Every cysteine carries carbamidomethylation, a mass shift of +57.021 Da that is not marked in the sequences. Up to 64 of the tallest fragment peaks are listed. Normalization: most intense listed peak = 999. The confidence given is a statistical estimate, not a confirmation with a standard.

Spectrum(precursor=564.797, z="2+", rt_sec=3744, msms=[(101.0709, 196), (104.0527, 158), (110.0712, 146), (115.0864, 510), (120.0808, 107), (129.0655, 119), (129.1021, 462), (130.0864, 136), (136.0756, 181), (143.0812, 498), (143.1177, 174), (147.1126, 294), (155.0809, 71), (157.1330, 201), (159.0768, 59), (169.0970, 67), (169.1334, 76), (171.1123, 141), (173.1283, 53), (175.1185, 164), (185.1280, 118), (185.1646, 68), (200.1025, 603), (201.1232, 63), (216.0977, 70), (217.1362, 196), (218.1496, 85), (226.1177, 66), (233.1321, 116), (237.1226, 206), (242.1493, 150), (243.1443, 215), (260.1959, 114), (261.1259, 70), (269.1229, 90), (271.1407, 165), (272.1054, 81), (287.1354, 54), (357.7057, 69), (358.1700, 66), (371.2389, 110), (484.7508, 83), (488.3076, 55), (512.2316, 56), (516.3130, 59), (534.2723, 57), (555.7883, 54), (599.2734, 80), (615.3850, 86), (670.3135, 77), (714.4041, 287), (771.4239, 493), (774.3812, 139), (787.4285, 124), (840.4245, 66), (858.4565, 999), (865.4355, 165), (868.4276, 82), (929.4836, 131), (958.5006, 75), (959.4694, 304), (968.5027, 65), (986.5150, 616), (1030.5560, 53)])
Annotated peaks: 147.1126: y1 | 260.1959: y2 | 488.3076: y4 | 714.4041: y6 | 357.7057: y6^2 | 771.4239: y7 | 858.4565: y8 | 929.4836: y9 | 986.5150: y10 | 143.0812: b2 | 200.1025: b3 | 271.1407: b4 | 358.1700: b5 | 129.1021: y1-H2O | 130.0864: y1-NH3 | 968.5027: y10-H2O | 484.7508: y10-H2O^2 | 115.0864: a2 | 243.1443: a4 | 555.7883: p-H2O^2 | 101.0709: int(AG-CO) | 129.0655: int(AG) | 155.0809: int(GP) | 159.0768: int(AS) | 216.0977: int(GAS) | 287.1354: int(AGAS)
Rank 1: AAGASGPEDILK (low); else AAGASGPEDLLK (low)
These differ only by I and L, which have the same mass.
Measured neutral mass: 1127.579 Da

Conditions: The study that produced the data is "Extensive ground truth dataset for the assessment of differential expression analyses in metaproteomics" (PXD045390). The protease used was trypsin. Spectra from Orbitrap Exploris 480, fragmentation method HCD.